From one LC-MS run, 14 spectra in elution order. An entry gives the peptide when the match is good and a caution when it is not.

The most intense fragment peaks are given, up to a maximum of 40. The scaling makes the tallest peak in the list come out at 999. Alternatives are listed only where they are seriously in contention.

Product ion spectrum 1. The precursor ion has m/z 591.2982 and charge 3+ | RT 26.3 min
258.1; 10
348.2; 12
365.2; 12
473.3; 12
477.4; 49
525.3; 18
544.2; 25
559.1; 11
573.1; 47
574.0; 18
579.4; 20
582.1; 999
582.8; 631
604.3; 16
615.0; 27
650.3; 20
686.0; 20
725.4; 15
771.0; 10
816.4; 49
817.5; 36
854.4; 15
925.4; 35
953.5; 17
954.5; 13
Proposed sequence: ASAAAAAADKEEAAAAPSAK
Assignment confidence: uncertain, 60%
Lower-ranked matches: none of these - uncertain, 40%
Fragment ions: 544.2 (y6)

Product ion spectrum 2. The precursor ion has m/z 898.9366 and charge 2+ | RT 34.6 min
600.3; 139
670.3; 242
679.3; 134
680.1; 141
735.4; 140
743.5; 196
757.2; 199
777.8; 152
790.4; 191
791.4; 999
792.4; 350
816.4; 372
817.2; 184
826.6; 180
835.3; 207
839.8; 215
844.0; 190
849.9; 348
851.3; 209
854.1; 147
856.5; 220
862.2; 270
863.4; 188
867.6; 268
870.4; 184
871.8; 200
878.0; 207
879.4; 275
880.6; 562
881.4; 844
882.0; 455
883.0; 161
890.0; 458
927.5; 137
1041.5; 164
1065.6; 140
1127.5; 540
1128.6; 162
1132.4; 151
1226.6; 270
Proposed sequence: SHSSTAVGAELSHNFPR
Assignment confidence: probable, 90%
Calculated monoisotopic mass: 1795.8602 Da
Matched intensity: 22%
Bonds covered: 5 of 16
Fragment ions: 670.3 (y5 or b7); 743.5 (y14++); 757.2 (y6); 870.4 (y7); 890.0 (precursor-H2O++); 927.5 (b10); 1127.5 (y10); 1128.6 (y10 isotope); 1226.6 (y11)

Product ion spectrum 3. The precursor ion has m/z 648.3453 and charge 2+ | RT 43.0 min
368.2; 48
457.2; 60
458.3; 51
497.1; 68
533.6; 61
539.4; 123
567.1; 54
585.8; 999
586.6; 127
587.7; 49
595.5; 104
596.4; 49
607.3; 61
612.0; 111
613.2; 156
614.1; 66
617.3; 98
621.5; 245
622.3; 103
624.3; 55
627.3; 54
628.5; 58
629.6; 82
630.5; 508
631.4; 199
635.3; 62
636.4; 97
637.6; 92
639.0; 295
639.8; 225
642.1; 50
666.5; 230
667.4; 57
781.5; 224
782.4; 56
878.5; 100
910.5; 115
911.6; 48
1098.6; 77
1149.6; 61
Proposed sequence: EANAEDPPLLVK
Assignment confidence: probable, 90%
Calculated monoisotopic mass: 1294.6769 Da
Matched intensity: 35%
Bonds covered: 3 of 11
Fragment ions: 368.2 (b4-H2O); 497.1 (b5-H2O); 539.4 (y10-H2O++); 613.2 (b6-NH3); 614.1 (b6-NH3 isotope); 630.5 (b6); 631.4 (b6 isotope); 666.5 (y6); 667.4 (y6 isotope); 781.5 (y7); 782.4 (y7 isotope); 910.5 (y8); 911.6 (y8 isotope)

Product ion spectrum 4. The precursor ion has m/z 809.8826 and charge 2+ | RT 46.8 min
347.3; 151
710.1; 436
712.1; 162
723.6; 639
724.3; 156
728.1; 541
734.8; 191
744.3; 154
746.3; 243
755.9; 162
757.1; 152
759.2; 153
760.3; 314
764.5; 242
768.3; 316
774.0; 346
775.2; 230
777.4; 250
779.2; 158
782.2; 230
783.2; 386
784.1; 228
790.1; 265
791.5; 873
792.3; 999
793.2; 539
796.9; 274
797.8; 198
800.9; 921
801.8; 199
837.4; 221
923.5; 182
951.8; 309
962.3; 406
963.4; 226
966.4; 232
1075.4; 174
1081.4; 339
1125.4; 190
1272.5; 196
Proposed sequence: VTSSYDEGSQAFSLK
Assignment confidence: secure, 99%
Calculated monoisotopic mass: 1617.7522 Da
Matched intensity: 26%
Bonds covered: 7 of 14
Fragment ions: 347.3 (y3 or a4); 710.1 (y13++); 760.3 (y14++); 782.2 (b7); 800.9 (precursor-H2O++); 837.4 (y8); 966.4 (y9); 1081.4 (y10); 1125.4 (b11); 1272.5 (b12)

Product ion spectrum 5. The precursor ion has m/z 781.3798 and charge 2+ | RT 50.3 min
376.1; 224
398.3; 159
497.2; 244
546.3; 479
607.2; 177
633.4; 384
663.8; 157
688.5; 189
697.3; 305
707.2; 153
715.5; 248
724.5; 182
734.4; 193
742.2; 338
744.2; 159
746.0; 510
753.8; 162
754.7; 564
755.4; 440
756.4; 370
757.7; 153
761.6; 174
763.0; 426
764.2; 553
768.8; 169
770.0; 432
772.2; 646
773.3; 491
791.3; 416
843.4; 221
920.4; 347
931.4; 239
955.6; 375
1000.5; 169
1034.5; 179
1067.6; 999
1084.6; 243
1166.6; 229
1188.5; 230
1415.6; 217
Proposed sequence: YADQEAQFTYVVK
Assignment confidence: probable, 90%
Calculated monoisotopic mass: 1560.7460 Da
Matched intensity: 16%
Bonds covered: 4 of 12
Fragment ions: 607.2 (b5); 756.4 (y6); 772.2 (precursor-H2O++); 955.6 (y8); 1084.6 (y9); 1415.6 (b12)

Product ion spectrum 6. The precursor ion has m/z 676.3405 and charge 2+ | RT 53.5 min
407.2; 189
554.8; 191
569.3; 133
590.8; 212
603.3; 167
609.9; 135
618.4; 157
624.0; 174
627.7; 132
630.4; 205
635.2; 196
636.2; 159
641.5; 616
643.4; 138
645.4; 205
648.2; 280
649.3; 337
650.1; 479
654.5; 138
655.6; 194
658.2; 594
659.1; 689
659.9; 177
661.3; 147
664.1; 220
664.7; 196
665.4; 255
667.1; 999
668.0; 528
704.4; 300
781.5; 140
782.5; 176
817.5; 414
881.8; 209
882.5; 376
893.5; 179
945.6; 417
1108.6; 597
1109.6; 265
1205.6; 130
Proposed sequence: NEYQLTDDIIK
Assignment confidence: secure, 99%
Calculated monoisotopic mass: 1350.6667 Da
Matched intensity: 36%
Bonds covered: 6 of 10
Fragment ions: 407.2 (b3); 554.8 (y9++); 603.3 (y5); 630.4 (b5-H2O); 648.2 (b5); 667.1 (precursor-H2O++); 704.4 (y6); 817.5 (y7); 945.6 (y8); 1108.6 (y9); 1109.6 (y9 isotope); 1205.6 (b10)

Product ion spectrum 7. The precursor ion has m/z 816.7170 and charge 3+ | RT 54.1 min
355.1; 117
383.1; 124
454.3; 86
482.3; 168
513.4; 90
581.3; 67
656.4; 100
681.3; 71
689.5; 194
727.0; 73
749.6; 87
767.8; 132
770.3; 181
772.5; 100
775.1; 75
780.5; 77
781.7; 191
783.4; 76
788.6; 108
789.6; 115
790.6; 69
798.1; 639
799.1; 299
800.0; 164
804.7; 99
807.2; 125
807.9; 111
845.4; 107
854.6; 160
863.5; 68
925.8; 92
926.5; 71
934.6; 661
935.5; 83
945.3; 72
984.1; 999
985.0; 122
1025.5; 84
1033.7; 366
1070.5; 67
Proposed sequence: (-17.03)-QTGLVVC(+57.02)LPHGYDGQGPEHSSAR
Assignment confidence: probable, 90%
Calculated monoisotopic mass: 2447.1288 Da
Matched intensity: 64%
Bonds covered: 8 of 22
Fragment ions: 355.1 (a4); 383.1 (b4); 454.3 (a5 or y13+++); 482.3 (b5); 513.4 (y10++); 581.3 (b6); 656.4 (y18+++); 689.5 (y19+++); 749.6 (y14++); 783.4 (y7); 798.1 (y15++); 804.7 (b15++); 845.4 (y16-H2O++); 854.6 (y16++ or b8); 934.6 (y17++); 984.1 (y18++); 1025.5 (y10); 1033.7 (y19++); 1070.5 (b10-H2O)

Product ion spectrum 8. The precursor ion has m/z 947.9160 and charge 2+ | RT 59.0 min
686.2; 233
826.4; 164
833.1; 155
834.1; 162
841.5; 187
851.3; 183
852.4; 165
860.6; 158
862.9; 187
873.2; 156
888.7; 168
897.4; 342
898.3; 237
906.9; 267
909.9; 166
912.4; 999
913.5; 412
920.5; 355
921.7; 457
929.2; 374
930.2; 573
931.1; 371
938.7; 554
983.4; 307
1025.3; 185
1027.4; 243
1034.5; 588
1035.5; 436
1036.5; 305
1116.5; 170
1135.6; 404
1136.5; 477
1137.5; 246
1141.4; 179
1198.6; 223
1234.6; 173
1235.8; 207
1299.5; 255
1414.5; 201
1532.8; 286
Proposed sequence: GLFYDTGNDPEGGYYAR
Assignment confidence: secure, 99%
Calculated monoisotopic mass: 1893.8170 Da
Matched intensity: 33%
Bonds covered: 8 of 16
Fragment ions: 686.2 (y6); 851.3 (b8-NH3); 862.9 (y15++); 912.4 (y8); 913.5 (y8 isotope); 938.7 (precursor-H2O++); 983.4 (b9); 1027.4 (y9); 1141.4 (y10); 1198.6 (y11); 1299.5 (y12); 1414.5 (y13)

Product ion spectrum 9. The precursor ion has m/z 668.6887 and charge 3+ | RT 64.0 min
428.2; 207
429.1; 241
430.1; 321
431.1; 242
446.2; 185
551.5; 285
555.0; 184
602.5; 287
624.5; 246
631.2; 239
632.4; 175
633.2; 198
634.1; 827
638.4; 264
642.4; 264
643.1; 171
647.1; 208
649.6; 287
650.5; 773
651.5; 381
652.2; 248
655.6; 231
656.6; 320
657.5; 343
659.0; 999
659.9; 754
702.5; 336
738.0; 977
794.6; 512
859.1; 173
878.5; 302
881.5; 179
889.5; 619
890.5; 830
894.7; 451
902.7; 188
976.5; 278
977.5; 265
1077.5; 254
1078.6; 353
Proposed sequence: TDAEIATVLSHEIGHAIAR
Assignment confidence: secure, 99%
Calculated monoisotopic mass: 2003.0436 Da
Matched intensity: 25%
Bonds covered: 8 of 18
Fragment ions: 430.1 (y4); 602.5 (y11++); 624.5 (y6); 643.1 (y12-H2O++); 652.2 (y12++); 702.5 (y13++ or b7); 738.0 (y14++); 794.6 (y15++); 859.1 (y16++); 894.7 (y17++)

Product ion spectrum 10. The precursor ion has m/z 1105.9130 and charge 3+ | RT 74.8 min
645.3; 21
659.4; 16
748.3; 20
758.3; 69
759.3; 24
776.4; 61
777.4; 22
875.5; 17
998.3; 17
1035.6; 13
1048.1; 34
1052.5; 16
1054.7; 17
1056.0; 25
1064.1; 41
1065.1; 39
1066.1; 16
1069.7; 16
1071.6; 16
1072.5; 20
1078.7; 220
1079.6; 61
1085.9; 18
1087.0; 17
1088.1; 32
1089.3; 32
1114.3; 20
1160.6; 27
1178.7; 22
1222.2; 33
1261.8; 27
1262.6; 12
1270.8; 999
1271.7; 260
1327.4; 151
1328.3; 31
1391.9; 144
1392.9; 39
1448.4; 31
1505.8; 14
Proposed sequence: VGTYIELPSEAPPVIEDNRPPPGWPSSGIIK
Assignment confidence: probable, 90%
Calculated monoisotopic mass: 3314.7187 Da
Matched intensity: 68%
Bonds covered: 6 of 30
Fragment ions: 645.3 (b6-H2O); 758.3 (b7-H2O); 759.3 (b7-H2O isotope); 776.4 (b7); 777.4 (b7 isotope); 1078.7 (y20++); 1160.6 (b11); 1178.7 (y22++); 1222.2 (y23++); 1261.8 (y24-H2O++); 1270.8 (y24++); 1327.4 (y25++); 1391.9 (y13 or y26++); 1448.4 (y27++)

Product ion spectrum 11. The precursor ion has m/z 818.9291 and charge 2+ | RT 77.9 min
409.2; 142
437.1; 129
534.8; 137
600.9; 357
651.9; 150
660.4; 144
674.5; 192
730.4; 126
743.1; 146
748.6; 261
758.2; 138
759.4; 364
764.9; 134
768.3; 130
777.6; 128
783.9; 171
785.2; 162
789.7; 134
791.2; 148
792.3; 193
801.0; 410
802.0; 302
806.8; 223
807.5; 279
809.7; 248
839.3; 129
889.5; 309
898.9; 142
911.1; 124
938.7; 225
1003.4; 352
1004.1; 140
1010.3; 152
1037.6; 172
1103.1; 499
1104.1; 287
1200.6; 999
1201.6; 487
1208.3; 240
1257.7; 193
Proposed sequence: FAAFPTIMDINQIR
Assignment confidence: probable, 90%
Calculated monoisotopic mass: 1635.8443 Da
Matched intensity: 31%
Bonds covered: 4 of 13
Fragment ions: 409.2 (a4); 437.1 (b4); 600.9 (y10++); 674.5 (y11++); 730.4 (b7-H2O); 758.2 (y6); 889.5 (y7); 1200.6 (y10); 1201.6 (y10 isotope)

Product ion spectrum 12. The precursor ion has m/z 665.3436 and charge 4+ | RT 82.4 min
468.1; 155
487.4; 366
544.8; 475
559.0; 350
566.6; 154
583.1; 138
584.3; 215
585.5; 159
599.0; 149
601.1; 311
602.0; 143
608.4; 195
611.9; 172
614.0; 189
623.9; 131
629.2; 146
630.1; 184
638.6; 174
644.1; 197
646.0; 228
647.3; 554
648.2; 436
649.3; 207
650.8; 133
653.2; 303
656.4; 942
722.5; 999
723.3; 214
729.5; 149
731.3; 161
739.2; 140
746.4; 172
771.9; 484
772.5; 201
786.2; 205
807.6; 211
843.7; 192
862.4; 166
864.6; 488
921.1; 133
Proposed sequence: KYDGALGLLNAVLELDPNHSEAYR
Assignment confidence: probable, 90%
Calculated monoisotopic mass: 2657.3449 Da
Matched intensity: 38%
Bonds covered: 8 of 23
Fragment ions: 487.4 (y8++); 544.8 (y9++); 559.0 (b11++); 722.5 (y12++); 729.5 (b14++); 771.9 (y13++); 786.2 (b15++); 807.6 (y14++); 843.7 (b16++); 864.6 (y15++); 921.1 (y16++)

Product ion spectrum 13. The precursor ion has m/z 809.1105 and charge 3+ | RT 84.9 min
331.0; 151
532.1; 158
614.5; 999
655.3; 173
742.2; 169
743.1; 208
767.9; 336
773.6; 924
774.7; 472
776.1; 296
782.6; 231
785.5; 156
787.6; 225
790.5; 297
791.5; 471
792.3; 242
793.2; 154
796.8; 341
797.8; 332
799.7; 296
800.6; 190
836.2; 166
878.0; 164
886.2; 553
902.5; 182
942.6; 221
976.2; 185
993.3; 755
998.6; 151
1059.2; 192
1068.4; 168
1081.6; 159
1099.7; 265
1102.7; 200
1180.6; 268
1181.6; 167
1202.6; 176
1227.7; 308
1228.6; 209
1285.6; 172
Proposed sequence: DVLITLTNAGTVPVEEANIALSGK
Assignment confidence: probable, 90%
Calculated monoisotopic mass: 2424.3112 Da
Matched intensity: 59%
Bonds covered: 11 of 23
Fragment ions: 614.5 (y12++); 655.3 (b6); 743.1 (y15++); 773.6 (y8); 774.7 (y8 isotope); 886.2 (y18++); 902.5 (y9); 942.6 (y19++); 976.2 (b19++); 993.3 (y20++); 998.6 (b10); 1059.2 (b21-H2O++); 1068.4 (b21++); 1081.6 (b11-H2O); 1099.7 (b11); 1102.7 (b22-H2O++); 1180.6 (b12-H2O); 1181.6 (b12-H2O isotope); 1227.7 (y12); 1228.6 (y12 isotope)

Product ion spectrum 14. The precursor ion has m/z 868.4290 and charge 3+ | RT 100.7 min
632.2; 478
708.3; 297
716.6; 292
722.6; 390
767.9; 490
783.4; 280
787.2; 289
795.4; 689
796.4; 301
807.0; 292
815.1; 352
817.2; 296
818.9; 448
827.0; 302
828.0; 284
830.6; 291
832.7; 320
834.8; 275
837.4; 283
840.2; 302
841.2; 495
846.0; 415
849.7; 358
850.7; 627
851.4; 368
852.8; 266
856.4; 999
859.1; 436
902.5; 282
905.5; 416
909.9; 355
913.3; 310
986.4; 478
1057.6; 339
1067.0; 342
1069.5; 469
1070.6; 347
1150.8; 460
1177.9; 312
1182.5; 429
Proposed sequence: GPSMVTGGLIGVLGGFMYAYQNSAGR
Assignment confidence: probable, 90%
Calculated monoisotopic mass: 2602.2672 Da
Matched intensity: 42%
Bonds covered: 10 of 25
Fragment ions: 632.2 (y6); 722.6 (b16++); 767.9 (y14++); 795.4 (y7); 796.4 (y7 isotope); 817.2 (y15++); 837.4 (y16-NH3++ or y16-H2O++); 846.0 (y16++); 902.5 (y17++); 913.3 (b10); 986.4 (b20++); 1067.0 (y21++); 1069.5 (b12); 1070.6 (b12 isotope); 1150.8 (b23++); 1182.5 (b13)

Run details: Proteins were proteolysed with trypsin. Fragmented by CID. Fragments were measured at unit resolution, so match them within 0.5 m/z.